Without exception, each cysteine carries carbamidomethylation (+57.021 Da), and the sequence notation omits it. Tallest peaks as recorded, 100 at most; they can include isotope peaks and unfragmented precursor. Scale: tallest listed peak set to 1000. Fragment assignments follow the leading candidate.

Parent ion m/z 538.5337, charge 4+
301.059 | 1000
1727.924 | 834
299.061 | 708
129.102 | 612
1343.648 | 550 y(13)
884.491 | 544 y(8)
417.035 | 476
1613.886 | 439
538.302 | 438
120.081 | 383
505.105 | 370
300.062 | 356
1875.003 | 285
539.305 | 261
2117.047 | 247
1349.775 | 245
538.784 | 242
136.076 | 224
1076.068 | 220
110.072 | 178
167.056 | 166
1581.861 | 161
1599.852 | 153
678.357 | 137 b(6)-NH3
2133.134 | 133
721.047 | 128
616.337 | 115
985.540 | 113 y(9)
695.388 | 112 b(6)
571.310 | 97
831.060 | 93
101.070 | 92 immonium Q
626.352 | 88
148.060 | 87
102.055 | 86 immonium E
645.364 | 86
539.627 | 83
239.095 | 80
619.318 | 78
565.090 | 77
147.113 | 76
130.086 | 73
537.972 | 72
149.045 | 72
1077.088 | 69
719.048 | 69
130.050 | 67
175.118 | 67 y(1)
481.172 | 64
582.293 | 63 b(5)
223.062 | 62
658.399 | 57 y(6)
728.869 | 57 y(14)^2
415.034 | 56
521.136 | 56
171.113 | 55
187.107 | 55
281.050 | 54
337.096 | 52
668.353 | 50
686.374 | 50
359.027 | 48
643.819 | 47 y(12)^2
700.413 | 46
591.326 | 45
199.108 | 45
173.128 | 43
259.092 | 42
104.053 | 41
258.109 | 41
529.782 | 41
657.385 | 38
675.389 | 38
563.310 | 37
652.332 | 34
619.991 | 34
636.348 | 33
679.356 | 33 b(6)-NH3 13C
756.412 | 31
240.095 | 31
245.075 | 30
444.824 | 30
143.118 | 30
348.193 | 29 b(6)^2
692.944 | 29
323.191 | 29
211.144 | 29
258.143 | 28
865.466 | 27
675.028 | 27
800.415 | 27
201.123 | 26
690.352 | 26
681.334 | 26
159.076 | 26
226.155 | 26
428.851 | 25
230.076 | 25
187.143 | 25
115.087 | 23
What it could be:
1. NPDRVLIGGDETPEGQKAVR: probable
Mods: none | Molecular formula: C90H151N29O32 | Theoretical neutral mass: 2150.1080 Da | Precursor mass error: -1.1 ppm | Protein: UDP-glucose 6-dehydrogenase (Ugdh, O70475) | Residues: 174-193 | Organism: Mus musculus | Measured neutral mass: 2150.106 Da | Order taken from the database: N1-V5, G9-E11, P13-E14, G15-V19

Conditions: The material is from Mus musculus. The digestion used trypsin. What were the spectra measured on? Q Exactive.